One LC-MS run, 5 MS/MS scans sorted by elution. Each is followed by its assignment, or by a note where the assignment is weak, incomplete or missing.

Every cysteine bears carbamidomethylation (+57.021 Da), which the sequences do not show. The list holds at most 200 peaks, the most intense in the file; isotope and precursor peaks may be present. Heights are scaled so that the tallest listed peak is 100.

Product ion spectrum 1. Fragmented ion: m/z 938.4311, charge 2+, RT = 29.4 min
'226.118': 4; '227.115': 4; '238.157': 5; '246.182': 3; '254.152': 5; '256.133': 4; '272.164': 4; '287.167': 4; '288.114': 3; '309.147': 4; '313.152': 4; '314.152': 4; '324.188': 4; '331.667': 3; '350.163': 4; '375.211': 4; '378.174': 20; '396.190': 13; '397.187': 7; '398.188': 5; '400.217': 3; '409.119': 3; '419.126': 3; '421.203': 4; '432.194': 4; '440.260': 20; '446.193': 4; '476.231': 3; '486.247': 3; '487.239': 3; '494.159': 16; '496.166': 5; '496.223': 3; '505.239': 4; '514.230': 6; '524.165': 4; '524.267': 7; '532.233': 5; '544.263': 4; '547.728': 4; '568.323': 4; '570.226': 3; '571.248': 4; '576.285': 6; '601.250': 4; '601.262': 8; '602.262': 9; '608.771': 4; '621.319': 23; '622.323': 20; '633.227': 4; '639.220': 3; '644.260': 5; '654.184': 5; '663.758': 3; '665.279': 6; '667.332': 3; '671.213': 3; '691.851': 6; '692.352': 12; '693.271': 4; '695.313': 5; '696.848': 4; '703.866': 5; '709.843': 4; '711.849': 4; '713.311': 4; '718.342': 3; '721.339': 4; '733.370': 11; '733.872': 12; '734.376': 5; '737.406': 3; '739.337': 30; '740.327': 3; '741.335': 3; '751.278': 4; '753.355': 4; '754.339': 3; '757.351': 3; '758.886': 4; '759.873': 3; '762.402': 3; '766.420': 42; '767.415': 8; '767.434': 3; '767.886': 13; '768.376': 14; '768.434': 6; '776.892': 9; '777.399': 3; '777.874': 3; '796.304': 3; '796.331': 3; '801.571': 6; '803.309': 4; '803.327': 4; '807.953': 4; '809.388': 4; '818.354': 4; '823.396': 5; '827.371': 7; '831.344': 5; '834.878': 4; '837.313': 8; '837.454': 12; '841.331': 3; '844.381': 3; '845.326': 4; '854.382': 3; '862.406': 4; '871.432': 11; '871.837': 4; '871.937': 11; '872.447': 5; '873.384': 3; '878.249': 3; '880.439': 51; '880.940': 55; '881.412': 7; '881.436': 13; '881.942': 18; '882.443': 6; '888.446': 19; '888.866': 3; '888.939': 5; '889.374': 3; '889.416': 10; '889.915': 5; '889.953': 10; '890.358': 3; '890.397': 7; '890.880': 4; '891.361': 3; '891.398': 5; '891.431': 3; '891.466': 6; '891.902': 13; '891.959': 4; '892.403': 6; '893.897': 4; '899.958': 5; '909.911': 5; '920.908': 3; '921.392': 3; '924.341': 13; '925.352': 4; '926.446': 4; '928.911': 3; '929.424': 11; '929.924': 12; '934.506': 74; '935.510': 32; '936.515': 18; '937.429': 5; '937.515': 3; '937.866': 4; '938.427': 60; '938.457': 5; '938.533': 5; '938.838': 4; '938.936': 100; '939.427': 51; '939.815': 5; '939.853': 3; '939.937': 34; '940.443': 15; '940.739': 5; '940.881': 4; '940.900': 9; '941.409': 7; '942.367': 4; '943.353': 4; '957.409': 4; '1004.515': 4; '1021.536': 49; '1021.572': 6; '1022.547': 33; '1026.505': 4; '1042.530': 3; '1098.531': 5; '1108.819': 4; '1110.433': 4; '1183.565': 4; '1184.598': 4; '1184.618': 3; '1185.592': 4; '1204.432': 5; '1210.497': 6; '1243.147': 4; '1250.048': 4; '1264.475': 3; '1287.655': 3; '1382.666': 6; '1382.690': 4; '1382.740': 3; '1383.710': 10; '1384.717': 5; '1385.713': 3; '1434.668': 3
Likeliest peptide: GPAST[Phospho]PTYSPAPTQPAPR
Estimated probability: 98%
Explained intensity: 31%
From protein: Coiled-coil and C2 domain-containing protein 1A (CC2D1A, Q6P1N0)
Protein positions: 200-217
Observed mass: 1874.848 Da
Assigned peaks:
y9	934.506
p++	938.427
y10	1021.536
y7	766.420
y10 13C	1022.547
y9 13C	935.510
y4	440.260
y9 13C2	936.515
b5	494.159
b5-H3PO4	396.190
b9-H2O	924.341
y14-H3PO4++ 13C	733.872
y8	837.454
p-H2O++ 13C	929.924
p-H2O++	929.424
y14-H3PO4++	733.370
y15-H3PO4++	776.892
b8-H2O	837.313
y13++	691.851
y14-H3PO4++ 13C2	734.376
y17++	909.911
y11 13C	1185.592
b9	942.367
y11	1184.598
b9-H2O 13C	925.352
y10-NH3	1004.515
b11	1110.433
y13	1382.690
b4	313.152
y5	568.323
b3	226.118
b9-H3PO4	844.381
y15-H3PO4++ 13C	777.399
y9 13C3	937.515
b8-H3PO4	757.351

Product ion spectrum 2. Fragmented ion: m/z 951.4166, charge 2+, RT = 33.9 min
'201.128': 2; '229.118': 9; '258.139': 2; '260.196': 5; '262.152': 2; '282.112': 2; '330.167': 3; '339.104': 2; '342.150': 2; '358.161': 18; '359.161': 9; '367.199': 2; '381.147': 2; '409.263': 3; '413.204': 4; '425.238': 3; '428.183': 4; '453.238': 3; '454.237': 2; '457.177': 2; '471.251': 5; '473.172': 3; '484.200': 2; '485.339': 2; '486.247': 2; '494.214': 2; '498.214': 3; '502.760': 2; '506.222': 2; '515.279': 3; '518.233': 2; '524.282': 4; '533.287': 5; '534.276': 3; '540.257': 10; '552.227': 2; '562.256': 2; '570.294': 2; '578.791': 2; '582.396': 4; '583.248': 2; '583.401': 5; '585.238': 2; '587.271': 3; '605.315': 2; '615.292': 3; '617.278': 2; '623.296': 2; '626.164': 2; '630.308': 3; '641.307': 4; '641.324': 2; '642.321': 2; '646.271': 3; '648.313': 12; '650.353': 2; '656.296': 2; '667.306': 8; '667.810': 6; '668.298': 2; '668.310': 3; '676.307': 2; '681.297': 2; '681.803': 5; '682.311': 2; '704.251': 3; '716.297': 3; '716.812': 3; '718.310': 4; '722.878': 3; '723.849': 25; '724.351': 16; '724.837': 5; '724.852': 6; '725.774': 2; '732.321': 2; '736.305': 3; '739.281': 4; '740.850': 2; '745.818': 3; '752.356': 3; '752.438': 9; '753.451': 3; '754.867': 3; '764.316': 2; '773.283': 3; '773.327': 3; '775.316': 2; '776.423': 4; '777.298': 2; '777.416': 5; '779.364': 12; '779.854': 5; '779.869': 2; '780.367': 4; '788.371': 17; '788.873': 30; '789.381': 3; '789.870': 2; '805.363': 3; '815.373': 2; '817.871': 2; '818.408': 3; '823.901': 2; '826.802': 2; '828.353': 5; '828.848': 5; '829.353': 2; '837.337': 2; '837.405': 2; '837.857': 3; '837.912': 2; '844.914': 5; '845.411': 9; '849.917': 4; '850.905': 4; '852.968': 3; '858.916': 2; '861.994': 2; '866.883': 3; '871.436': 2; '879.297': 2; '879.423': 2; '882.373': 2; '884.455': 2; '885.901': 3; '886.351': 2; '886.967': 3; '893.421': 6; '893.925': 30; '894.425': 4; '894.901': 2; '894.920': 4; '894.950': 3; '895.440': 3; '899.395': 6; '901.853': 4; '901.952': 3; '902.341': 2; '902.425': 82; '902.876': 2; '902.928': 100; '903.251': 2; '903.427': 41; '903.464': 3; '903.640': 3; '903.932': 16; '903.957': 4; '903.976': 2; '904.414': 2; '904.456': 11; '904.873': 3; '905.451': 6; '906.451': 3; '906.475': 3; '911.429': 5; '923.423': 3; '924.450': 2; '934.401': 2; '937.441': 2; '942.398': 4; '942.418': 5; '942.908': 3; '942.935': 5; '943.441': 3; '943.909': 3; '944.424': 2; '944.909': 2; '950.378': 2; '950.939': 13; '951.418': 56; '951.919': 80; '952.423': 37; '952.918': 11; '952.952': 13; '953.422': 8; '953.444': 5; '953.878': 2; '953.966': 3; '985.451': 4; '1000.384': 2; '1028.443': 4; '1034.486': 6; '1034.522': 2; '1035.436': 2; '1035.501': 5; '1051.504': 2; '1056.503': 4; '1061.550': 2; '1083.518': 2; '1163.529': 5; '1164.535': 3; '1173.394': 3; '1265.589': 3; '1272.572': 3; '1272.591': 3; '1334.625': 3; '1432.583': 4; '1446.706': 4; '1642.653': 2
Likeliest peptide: DIEIS[Phospho]TEEEKDTGDLK
Estimated probability: 85%
Not ruled out: DIEIST[Phospho]EEEKDTGDLK 10%
Explained intensity: 58%
From protein: La-related protein 7 (LARP7, Q4G0J3)
Protein positions: 333-348
Observed mass: 1900.819 Da
Assigned peaks for the first candidate:
p-H3PO4++ 13C	902.928
p-H3PO4++	902.425
p++ 13C	951.919
p++	951.418
p-H3PO4++ 13C2	903.427
p++ 13C2	952.423
y14-H3PO4++ 13C	788.873
y13-H3PO4++	723.849
b3	358.161
y14-H3PO4++	788.371
y13-H3PO4++ 13C	724.351
p-H3PO4++ 13C3	903.932
y6	648.313
p++ 13C3	952.918
b5-H3PO4	540.257
b3 13C	359.161
y15-H3PO4++ 13C	845.411
b2	229.118
y12-H3PO4++	667.306
y12-H3PO4++ 13C	667.810
y13-H3PO4++ 13C2	724.852
y9	1034.486
b8-H3PO4	899.395
y5	533.287
y14-H2O++	828.353
y15-H3PO4++	844.914
y14-H2O++ 13C	828.848
y2	260.196
p-H2O++	942.418
y10	1163.529
b4	471.251
y13-H3PO4	1446.706
b9-H3PO4	1028.443
b6	739.281
y7	776.423
b6-H3PO4	641.307
y14-H3PO4++ 13C2	789.381
y8++	453.238
a3	330.167
y10 13C	1164.535
y6-H2O	630.308
y5-H2O	515.279
y12++	716.297
y12-H3PO4++ 13C2	668.310
y14-H2O++ 13C2	829.353
b13++	764.316
b14	1642.653

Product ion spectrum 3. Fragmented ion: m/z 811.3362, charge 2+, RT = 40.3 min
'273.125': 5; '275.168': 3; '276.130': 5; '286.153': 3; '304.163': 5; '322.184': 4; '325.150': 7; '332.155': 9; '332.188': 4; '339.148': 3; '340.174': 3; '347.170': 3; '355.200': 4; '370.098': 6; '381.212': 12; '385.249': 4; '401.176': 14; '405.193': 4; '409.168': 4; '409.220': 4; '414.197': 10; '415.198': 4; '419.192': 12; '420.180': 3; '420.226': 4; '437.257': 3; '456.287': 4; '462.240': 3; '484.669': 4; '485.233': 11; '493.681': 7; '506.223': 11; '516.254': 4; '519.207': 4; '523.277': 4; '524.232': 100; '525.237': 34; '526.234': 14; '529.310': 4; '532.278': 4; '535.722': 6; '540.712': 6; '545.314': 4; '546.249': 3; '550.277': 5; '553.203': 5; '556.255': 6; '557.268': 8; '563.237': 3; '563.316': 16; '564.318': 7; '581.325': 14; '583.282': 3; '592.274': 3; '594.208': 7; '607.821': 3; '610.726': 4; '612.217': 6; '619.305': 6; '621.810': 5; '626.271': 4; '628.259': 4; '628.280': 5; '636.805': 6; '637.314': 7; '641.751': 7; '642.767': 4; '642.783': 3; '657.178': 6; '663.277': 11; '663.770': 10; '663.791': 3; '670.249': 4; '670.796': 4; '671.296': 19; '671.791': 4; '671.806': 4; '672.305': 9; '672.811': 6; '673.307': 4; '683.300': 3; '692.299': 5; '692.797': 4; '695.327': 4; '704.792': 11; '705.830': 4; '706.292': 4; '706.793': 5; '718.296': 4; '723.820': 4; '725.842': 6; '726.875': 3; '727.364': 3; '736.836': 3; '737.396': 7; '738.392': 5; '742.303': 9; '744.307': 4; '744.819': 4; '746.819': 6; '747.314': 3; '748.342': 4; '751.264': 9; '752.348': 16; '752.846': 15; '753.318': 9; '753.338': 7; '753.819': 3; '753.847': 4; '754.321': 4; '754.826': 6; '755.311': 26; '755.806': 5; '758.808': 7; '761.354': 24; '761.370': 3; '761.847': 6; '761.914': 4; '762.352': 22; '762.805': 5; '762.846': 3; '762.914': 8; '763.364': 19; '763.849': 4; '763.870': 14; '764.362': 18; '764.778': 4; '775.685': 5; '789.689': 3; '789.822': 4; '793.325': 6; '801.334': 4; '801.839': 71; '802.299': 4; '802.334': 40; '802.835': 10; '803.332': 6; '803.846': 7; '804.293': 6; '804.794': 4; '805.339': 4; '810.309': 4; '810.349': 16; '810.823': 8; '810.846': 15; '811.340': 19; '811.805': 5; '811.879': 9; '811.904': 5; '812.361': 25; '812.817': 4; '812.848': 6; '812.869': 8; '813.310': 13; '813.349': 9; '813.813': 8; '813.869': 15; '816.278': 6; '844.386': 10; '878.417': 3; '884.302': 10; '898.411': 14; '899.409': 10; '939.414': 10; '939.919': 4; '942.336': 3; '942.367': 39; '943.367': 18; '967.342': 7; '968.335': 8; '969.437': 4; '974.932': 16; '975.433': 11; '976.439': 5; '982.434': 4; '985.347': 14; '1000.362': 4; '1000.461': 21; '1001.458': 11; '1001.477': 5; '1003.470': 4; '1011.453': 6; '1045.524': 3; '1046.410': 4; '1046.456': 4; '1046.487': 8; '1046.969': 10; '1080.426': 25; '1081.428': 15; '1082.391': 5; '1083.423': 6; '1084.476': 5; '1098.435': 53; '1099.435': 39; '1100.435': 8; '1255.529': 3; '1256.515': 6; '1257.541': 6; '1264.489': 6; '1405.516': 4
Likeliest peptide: KQS[Phospho]ESEDTLPSFSS
Estimated probability: 65%
Not ruled out: KQSES[Phospho]EDTLPSFSS 25%
From protein: Pleckstrin homology domain-containing family A member 3 (PLEKHA3, Q9HB20)
Protein positions: 287-300
Observed mass: 1620.658 Da
Assigned peaks for the first candidate:
y5	524.232
b9	1098.435
b9 13C	1099.435
y5 13C	525.237
b9-H2O	1080.426
b9-H3PO4	1000.461
b6-H3PO4	671.296
b9-H2O 13C	1081.428
b8	985.347
int PSFS	419.192
b9-H3PO4 13C	1001.458
y5-H2O	506.223
b7	884.302
b6-H2O	751.264
b6-H3PO4 13C	672.305
b9 13C2	1100.435
b8-NH3	968.335
b8-H2O	967.342
y6	637.314
b11++	641.751
b13++	758.808
b11-H2O	1264.489
b9-H2O++	540.712
y6-H2O	619.305
b4	553.203
b12-NH3++	706.793
b12-H2O++	706.292
b6-H3PO4 13C2	673.307
y4-H2O	409.168
y9	982.434
b8-NH3++	484.669

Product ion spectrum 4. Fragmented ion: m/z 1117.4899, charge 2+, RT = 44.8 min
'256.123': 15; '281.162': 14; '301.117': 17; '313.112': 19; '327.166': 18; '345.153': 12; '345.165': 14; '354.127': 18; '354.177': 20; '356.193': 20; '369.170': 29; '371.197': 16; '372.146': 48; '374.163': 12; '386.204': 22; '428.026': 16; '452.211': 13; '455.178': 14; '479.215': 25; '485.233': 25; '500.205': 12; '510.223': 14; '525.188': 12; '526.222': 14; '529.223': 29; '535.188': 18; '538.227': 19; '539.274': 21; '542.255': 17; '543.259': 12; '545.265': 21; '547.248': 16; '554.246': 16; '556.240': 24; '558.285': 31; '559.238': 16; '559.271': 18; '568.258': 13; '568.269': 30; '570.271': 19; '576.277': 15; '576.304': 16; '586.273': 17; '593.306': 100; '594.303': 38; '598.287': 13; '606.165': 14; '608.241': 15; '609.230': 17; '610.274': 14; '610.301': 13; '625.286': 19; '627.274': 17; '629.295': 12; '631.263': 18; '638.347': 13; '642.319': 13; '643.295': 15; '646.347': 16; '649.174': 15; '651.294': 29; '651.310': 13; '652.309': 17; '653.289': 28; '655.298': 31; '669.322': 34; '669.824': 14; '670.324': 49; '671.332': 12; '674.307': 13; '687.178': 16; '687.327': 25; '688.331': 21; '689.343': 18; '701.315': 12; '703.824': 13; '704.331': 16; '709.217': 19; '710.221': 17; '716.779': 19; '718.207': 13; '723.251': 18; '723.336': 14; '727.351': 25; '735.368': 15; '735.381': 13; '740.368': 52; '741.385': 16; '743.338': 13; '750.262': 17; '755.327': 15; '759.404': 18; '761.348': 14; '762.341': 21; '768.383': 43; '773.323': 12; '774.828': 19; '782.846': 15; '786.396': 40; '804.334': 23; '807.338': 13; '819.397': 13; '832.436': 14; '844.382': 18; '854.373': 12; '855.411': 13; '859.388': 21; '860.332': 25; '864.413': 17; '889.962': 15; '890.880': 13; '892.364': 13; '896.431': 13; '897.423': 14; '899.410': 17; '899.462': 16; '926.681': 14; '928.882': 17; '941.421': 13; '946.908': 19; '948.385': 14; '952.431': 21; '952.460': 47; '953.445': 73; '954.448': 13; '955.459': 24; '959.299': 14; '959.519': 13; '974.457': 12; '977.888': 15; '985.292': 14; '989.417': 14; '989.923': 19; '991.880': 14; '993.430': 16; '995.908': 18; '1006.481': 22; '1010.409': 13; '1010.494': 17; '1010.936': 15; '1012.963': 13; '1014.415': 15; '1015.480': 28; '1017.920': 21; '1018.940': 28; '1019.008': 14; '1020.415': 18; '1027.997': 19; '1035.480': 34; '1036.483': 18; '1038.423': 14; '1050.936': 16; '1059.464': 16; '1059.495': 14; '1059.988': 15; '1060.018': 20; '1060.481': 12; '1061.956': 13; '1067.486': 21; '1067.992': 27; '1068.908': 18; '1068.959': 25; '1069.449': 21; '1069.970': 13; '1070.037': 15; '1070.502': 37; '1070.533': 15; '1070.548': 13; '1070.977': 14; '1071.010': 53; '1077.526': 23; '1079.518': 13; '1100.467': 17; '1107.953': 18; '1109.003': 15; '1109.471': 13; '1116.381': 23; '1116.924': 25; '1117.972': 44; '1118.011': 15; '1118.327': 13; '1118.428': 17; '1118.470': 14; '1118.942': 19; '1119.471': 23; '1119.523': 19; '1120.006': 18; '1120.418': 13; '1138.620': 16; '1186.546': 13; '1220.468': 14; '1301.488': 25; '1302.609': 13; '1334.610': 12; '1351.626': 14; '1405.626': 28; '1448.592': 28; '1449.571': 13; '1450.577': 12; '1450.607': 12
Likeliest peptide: IGGDAATTVNNST[Phospho]PDFGFGGQK
Estimated probability: 70%
Not ruled out: IGGDAATTVNNS[Phospho]TPDFGFGGQK 15%
From protein: Far upstream element-binding protein 2 (KHSRP, Q92945)
Protein positions: 88-109
Observed mass: 2232.965 Da
Assigned peaks for the first candidate:
y6	593.306
y7	740.368
y9	952.460
b9-H2O	768.383
b9	786.396
b8-H2O	669.322
y10-H3PO4	1035.480
a7	558.285
b7-H2O	568.269
y13	1448.592
b8	687.327
b6	485.233
b8 13C	688.331
y10-H3PO4 13C	1036.483
b7	586.273
y6-NH3	576.277
y7-NH3	723.336
y18-H3PO4++	897.423
y8	855.411

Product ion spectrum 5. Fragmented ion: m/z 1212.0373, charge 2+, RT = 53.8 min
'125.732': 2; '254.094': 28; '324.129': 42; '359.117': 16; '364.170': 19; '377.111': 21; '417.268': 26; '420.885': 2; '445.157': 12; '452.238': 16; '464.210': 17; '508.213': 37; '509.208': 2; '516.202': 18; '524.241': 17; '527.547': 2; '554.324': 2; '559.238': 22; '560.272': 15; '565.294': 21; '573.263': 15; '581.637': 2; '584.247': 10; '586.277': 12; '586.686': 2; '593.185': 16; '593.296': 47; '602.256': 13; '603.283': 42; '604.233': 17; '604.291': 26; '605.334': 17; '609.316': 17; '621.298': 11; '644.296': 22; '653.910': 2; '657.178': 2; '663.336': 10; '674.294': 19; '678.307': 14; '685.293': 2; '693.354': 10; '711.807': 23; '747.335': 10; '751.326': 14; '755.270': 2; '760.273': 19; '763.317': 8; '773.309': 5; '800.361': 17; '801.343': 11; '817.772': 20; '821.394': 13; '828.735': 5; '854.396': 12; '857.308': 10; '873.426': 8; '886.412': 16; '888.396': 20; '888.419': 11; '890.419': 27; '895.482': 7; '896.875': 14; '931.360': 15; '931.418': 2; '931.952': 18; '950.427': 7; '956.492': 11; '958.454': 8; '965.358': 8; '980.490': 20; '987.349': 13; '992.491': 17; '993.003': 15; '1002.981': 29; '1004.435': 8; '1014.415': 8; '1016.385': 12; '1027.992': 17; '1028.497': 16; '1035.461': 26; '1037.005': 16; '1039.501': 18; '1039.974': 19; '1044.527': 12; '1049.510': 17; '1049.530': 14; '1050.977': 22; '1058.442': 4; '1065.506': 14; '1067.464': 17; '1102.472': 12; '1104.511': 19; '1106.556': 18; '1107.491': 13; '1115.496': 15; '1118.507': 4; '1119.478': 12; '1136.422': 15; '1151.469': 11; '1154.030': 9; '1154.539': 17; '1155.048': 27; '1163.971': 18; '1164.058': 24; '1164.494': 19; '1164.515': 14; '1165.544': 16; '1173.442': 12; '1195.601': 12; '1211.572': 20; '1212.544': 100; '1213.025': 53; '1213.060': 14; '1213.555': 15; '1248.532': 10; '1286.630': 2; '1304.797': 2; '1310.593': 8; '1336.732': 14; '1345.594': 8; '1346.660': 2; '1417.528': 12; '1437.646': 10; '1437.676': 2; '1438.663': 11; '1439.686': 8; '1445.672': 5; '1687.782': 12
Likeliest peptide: DHAPSIPTS[Phospho]PFGDSLESSTELR
Estimated probability: 35%
Not ruled out: DHAPSIPTSPFGDS[Phospho]LESSTELR 30%; DHAPSIPT[Phospho]SPFGDSLESSTELR 15%; DHAPSIPTSPFGDSLES[Phospho]STELR 5%
From protein: Microtubule cross-linking factor 1 (MTCL1, Q9Y4B5)
Protein positions: 614-635
Observed mass: 2422.060 Da
Assigned peaks for the first candidate:
b6-H2O	603.283
b3	324.129
b5	508.213
y21++ 13C	1155.048
b6-H2O 13C	604.291
y21++	1154.539
y5	605.334
y20-H3PO4++	1037.005
y7	821.394
b6	621.298
b9-H3PO4	888.419
y17++	958.454
y13	1437.676

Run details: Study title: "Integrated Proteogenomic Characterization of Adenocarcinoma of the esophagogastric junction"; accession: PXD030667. Species of origin: Homo sapiens. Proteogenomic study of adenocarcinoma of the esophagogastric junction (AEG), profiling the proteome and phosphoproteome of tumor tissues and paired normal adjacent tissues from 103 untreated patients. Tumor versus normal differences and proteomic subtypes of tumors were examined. The proteins had been digested by trypsin. The mass spectrometer used for acquisition was autoflex.